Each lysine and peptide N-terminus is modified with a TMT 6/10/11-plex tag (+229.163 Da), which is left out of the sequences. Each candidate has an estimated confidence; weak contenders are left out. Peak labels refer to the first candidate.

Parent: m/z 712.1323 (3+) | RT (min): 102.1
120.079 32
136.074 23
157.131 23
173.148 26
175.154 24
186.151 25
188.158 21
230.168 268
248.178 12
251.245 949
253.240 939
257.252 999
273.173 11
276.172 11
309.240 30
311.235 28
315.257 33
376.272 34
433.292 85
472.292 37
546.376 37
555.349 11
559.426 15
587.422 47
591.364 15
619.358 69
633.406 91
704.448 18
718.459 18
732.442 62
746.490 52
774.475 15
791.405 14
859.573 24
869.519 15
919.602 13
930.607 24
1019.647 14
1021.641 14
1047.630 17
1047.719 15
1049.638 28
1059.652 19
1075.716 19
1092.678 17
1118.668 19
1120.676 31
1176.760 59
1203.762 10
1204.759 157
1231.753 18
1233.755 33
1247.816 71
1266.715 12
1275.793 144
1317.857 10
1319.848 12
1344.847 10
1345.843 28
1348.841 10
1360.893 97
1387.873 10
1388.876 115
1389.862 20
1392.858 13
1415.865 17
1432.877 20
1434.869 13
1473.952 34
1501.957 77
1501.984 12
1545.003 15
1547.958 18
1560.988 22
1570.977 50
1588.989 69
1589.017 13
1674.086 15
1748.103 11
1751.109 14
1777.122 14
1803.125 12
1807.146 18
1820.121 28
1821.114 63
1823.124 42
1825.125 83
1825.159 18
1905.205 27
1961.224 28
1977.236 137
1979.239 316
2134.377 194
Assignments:
m/z 376.272: y1
m/z 433.292: y2
m/z 546.376: y3
m/z 633.406: y4
m/z 746.490: y5
m/z 859.573: y6
m/z 930.607: y7
m/z 1059.652: y8
m/z 774.475: y10^2
m/z 587.422: b1
m/z 718.459: b2
m/z 1075.716: b3
m/z 1204.759: b4
m/z 1275.793: b5
m/z 1388.876: b6
m/z 1501.957: b7
m/z 1588.989: b8
m/z 1570.977: b8-H2O
m/z 559.426: a1
m/z 1047.719: a3
m/z 1176.760: a4
m/z 1560.988: a8
m/z 230.168: cleaved tag
Suggested sequence: KMKEALLSIGK (very high)
Modified residues: only the fixed ones | Monoisotopic mass: 2133.3731 Da | Protein match: Protein FAM136A (FAM136A, Q96C01) | Residues whose order the peaks leave open: none

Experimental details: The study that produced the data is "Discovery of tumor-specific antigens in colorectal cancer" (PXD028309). Sample organism: Homo sapiens. Conditions of this sample: material: cells; strain: RKO; clinical group: colorectal carcinoma; extract: MHC class I immunoprecipitation (W6/32); tmt channels: four technical replicates of one cell line (126-129). Protease used: trypsin. The experiment used Orbitrap Exploris 480 as its mass spectrometer.